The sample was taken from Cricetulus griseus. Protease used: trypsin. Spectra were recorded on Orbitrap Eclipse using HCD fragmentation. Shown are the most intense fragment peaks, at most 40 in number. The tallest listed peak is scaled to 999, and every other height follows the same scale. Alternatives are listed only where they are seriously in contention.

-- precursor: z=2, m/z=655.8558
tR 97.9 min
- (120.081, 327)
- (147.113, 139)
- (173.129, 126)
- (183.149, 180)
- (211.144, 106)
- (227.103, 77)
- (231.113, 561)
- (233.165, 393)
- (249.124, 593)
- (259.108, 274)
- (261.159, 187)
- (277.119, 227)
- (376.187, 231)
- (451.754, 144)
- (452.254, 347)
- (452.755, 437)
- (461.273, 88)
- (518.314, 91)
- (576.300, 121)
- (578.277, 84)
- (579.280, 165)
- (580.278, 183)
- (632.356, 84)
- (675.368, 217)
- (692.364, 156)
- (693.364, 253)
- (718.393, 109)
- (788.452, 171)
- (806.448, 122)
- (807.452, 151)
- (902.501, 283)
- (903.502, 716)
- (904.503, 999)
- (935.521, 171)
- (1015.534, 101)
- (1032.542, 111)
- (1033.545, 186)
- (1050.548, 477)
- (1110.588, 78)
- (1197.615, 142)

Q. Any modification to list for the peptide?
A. Negative.

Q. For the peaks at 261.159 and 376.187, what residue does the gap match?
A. Measured gap 115.028 versus residue mass 115.027: a match to aspartate (D).

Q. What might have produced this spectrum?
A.
1. IFDFLVDSINK (confidence 99%)

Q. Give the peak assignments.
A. 1050.548 b9 | 233.165 a2 | 120.081 imm(F) | 376.187 b3 | 675.368 y6 | 261.159 b2 | 935.521 y8 | 788.452 y7 | 1197.615 y10 | 147.113 y1 | 576.300 y5 | 1032.542 b9-H2O | 461.273 y4

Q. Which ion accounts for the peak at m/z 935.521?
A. m/z 935.521 is y8: the last 8 residues (FLVDSINK), charge 1+.

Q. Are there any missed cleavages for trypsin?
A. None were missed.